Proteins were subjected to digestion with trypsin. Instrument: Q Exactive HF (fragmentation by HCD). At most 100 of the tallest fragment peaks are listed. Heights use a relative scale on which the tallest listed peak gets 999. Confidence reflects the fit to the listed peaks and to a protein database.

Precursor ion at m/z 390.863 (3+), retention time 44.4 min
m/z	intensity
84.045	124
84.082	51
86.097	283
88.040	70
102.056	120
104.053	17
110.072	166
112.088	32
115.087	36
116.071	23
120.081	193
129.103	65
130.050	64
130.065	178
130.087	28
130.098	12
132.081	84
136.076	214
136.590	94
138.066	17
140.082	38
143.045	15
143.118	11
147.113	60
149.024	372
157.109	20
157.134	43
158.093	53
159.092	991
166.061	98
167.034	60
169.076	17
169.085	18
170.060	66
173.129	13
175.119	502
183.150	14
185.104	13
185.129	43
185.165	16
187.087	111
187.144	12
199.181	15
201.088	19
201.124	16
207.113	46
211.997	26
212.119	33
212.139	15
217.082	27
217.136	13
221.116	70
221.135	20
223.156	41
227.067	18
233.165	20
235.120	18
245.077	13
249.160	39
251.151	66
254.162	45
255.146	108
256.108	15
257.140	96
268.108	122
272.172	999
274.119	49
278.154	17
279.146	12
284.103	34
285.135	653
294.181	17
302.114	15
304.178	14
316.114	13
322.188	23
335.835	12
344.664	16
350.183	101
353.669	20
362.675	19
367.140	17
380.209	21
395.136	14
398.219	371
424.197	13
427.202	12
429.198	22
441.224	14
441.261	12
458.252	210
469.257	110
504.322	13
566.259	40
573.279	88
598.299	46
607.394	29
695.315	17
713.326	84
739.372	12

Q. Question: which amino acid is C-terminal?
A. R = arginine.

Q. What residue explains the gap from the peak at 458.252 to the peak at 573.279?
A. gap=115.027; residue=aspartate (D); residue mass=115.027

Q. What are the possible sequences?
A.
1) FHLAEDWPR, probability 99%

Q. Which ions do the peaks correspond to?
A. 84.045 Imm-E-H2O | 86.097 Imm-L/I | 88.040 Imm-D | 102.056 Imm-E | 110.072 Imm-H | 112.088 Imm-R-NH3 | 120.081 Imm-F | 136.590 y2^2 | 157.109 y1-H2O | 157.134 int(LA-CO) | 158.093 y1-NH3 | 159.092 Imm-W | 175.119 y1 | 185.129 int(LA) | 201.088 int(AE) | 217.082 int(ED-CO) | 221.116 y3-NH3^2 | 223.156 int(HL-CO) | 227.067 int(ED-H2O) | 245.077 int(ED) | 251.151 int(HL) | 254.162 y2-H2O | 255.146 y2-NH3 | 257.140 a2 | 272.172 y2 | 274.119 int(DW-CO) | 285.135 b2 | 302.114 int(DW) | 316.114 int(AED) | 322.188 int(HLA) | 380.209 b3-H2O | 398.219 b3 | 429.198 int(LAED) | 441.224 y3-NH3 | 441.261 a4 | 458.252 y3 | 469.257 b4 | 573.279 y4 | 598.299 b5 | 695.315 b6-H2O | 713.326 b6

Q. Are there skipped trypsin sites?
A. Count: 0.

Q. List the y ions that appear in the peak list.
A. y1, y2, y3 and y4.

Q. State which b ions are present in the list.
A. b2, b3, b4, b5 and b6.